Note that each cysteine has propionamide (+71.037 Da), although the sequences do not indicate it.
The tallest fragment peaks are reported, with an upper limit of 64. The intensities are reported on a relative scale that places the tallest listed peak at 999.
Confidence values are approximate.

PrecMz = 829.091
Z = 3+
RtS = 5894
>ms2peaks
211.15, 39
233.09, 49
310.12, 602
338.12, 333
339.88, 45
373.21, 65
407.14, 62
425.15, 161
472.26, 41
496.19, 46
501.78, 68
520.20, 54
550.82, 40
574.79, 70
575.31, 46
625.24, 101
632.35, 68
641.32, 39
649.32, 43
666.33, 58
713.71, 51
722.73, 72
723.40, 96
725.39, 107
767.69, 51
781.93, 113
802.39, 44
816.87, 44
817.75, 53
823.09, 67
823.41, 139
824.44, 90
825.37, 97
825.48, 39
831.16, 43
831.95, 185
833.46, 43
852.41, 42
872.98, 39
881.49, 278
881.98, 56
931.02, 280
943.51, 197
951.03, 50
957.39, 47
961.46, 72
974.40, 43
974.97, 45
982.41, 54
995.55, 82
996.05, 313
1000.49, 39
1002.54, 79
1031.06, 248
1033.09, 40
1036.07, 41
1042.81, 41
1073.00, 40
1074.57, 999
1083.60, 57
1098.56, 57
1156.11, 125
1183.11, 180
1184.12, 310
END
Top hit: CYSAEVVTLWYRPPDVLFGAK - 0.90
Mods: only the fixed ones; Elemental formula: C117H173N27O31S; Matched intensity: 55%; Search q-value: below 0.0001; Protein match: Cyclin-dependent kinase 5 (CDK5, Q00535); Location: 157-177; Stretches of unproven order: T8-R12, P13-K21
Fragment assignments: 943.51: y9; 472.26: y9(2+); 831.95: y14(2+); 881.49: y15(2+); 931.02: y16(2+); 995.55: y17(2+); 1031.06: y18(2+); 1074.57: y19(2+); 1156.11: y20(2+); 338.12: b2; 425.15: b3; 496.19: b4; 625.24: b5; 872.98: y15-17(2+); 407.14: b3-18; 310.12: a2; 823.09: parent-18(3+); 823.41: parent-17(3+)

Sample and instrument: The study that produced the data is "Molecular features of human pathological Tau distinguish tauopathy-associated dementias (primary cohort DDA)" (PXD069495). The sample is from Homo sapiens. Enzyme used for proteolysis: trypsin. The peptides were measured on timsTOF Pro.